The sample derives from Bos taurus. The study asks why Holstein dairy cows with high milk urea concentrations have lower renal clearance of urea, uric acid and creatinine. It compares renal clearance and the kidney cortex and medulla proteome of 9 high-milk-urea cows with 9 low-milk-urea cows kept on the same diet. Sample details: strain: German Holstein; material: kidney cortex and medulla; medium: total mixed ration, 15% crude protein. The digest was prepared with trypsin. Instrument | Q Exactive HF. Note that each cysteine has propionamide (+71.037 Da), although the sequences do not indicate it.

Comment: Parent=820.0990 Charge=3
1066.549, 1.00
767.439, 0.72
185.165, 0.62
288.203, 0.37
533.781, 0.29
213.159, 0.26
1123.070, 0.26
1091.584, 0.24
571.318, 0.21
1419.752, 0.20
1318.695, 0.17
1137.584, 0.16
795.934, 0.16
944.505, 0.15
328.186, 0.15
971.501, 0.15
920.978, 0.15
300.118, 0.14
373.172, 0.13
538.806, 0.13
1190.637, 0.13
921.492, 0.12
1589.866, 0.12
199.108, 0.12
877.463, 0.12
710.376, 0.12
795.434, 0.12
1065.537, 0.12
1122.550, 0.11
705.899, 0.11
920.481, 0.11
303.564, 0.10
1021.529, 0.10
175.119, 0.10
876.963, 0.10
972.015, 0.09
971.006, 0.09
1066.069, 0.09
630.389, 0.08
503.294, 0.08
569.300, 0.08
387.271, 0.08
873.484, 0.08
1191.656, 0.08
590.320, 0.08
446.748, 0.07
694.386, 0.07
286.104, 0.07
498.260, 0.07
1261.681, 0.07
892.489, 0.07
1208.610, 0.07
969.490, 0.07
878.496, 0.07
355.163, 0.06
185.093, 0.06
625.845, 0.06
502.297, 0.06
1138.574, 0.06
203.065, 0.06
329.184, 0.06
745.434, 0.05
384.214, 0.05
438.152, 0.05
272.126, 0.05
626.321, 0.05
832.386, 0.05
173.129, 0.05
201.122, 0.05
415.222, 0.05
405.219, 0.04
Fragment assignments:
175.119 → y1
288.203 → y2
571.318 → y5
767.439 → y7
969.490 → y9
533.781 → y10²⁺
1137.584 → y11
569.300 → y11²⁺
1208.610 → y12
272.126 → b3
373.172 → b4
626.321 → b7
1066.549 → b13
1190.637 → y12-H2O
355.163 → b4-H2O
300.118 → internal-PSD
Best match: SSPTPGVGALGAALAAAPSDPVPADLR (good)
Explained intensity: 37%
Cleavages seen: 12 of 26
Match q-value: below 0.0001
From protein: long-chain-fatty-acid--CoA ligase (SLC27A5, A6QM10)
Location: 255-281
Organism: Bos taurus
Neutral mass: 2457.275 Da
Order taken from the database: S1-P3, P5-V7, G8-A13, L14-A15, S19-D20, P21-V22, P23-D25